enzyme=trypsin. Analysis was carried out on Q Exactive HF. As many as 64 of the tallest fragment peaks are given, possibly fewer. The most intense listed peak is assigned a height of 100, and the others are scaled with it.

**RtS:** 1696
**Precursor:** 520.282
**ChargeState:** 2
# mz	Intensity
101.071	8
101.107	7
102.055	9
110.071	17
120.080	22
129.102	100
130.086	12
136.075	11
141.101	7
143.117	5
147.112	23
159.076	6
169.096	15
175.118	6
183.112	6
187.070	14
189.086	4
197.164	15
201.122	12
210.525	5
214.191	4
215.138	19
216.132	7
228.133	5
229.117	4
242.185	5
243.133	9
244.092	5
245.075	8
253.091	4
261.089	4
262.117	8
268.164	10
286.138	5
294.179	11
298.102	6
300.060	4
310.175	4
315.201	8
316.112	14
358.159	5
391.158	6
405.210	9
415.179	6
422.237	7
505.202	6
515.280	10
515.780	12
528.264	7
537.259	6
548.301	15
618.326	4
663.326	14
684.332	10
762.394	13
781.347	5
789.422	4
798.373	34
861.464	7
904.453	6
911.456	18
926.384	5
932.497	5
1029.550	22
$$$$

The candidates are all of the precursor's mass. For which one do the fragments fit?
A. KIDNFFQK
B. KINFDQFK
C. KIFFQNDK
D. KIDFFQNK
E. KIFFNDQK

B fits best.

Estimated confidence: very high, 99%
Ions assigned:
129.102 → y1-H2O+
798.373 → y6+
147.112 → y1+
120.080 → immonium F
911.456 → y7+
130.086 → y1-NH3+
294.179 → y2+
684.332 → y5+
405.210 → y3-NH3+
101.071 → immonium Q
101.107 → a1+
422.237 → y3+
505.202 → internal NFDQ
537.259 → y4+
391.158 → internal FDQ
781.347 → y6-NH3+
242.185 → b2+
618.326 → b5+
214.191 → a2+